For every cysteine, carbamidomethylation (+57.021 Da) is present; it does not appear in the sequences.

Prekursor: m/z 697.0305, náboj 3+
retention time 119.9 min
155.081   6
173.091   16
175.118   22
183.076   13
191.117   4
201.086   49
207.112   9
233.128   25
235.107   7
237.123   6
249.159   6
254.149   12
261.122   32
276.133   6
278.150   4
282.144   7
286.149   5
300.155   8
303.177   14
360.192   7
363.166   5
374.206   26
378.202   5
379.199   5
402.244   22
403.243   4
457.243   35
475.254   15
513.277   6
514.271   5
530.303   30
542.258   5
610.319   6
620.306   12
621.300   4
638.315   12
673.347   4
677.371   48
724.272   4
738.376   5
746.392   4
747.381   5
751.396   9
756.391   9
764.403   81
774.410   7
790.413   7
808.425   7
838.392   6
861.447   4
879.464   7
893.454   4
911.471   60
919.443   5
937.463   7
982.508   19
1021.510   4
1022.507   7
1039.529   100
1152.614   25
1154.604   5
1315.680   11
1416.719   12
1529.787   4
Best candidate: EAVPYLTYLGAFSFQVQR (prob. 99%)
Intensity explained: 82% | Bond coverage: 14 of 17 | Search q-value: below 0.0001 | From protein: Spore peptidoglycan hydrolase (BATR1942_18690, A0ABN3ZFU9) | Neutral mass: 2088.070 Da | Order not shown by the fragments: E1-A2, P4-L6
Peak labels: {"y1+": 175.118, "y2+": 303.177, "y3+": 402.244, "y4+": 530.303, "y5+": 677.371, "y6+": 764.403, "y7+": 911.471, "y8+": 982.508, "y9+": 1039.529, "y10+": 1152.614, "y11+": 1315.680, "y12+": 1416.719, "b2+": 201.086, "b3+": 300.155, "b6+": 673.347, "b8+": 937.463, "y2-NH3+": 286.149, "y4-NH3+": 513.277, "y6-H2O+": 746.392, "y6-NH3+": 747.381, "y7-H2O+": 893.454, "y9-H2O+": 1021.510, "y9-NH3+": 1022.507, "b2-H2O+": 183.076, "b3-H2O+": 282.144, "b4-H2O+": 379.199, "b5-H2O+": 542.258, "b7-H2O+": 756.391, "a2+": 173.091, "FS-CO internal": 207.112, "PY-CO internal": 233.128, "FS internal": 235.107, "PY internal": 261.122, "FQ internal": 276.133, "VPY internal": 360.192, "SFQ internal": 363.166, "PYL internal": 374.206, "YLT internal": 378.202, "PYLT internal": 475.254, "PYLTY internal": 638.315, "PYLTYL internal": 751.396}

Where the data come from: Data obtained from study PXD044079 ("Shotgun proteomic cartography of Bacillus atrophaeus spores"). Organism of origin: Bacillus atrophaeus ATCC 9372. Experimental condition: strain: ATCC 9372; material: spores; extract: SDS-PAGE single band, trypsin digest. Enzyme: trypsin. Instrument | Q Exactive HF.